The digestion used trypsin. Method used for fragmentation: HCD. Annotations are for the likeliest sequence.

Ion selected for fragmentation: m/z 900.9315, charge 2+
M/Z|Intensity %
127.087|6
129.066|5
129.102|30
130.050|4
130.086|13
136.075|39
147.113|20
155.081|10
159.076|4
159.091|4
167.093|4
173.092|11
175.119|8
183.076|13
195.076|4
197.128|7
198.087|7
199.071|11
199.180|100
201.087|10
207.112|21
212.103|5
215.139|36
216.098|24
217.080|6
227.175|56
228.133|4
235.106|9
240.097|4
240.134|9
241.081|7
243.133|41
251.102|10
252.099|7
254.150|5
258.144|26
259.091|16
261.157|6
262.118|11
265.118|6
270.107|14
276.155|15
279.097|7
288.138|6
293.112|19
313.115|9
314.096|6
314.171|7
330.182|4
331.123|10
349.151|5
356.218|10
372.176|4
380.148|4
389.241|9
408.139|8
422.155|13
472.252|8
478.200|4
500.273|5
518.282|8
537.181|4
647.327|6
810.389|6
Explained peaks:
147.113  y1
276.155  y2
389.241  y3
518.282  y4
647.327  y5
810.389  y6
227.175  b2
356.218  b3
129.102  y1-H2O
130.086  y1-NH3
258.144  y2-H2O
500.273  y4-H2O
199.180  a2
313.115  int(NTD-H2O)
314.171  int(LEA)
331.123  int(NTD)
349.151  int(SFN)
372.176  int(EEI)
380.148  int(TDY)
408.139  int(DYE)
422.155  int(YEE)
537.181  int(DYEE)
136.075  Imm-Y
Sequence: ILEASFNTDYEEIEK
Confidence: confident
Chemical formula: C80H121N17O30
Calculated monoisotopic mass: 1799.8465 Da
Mass error: +1.1 ppm
Backbone bonds with an ion: 8 of 14
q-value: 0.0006
Precursor neutral mass: 1799.848 Da
Termini: one end was not made by the enzyme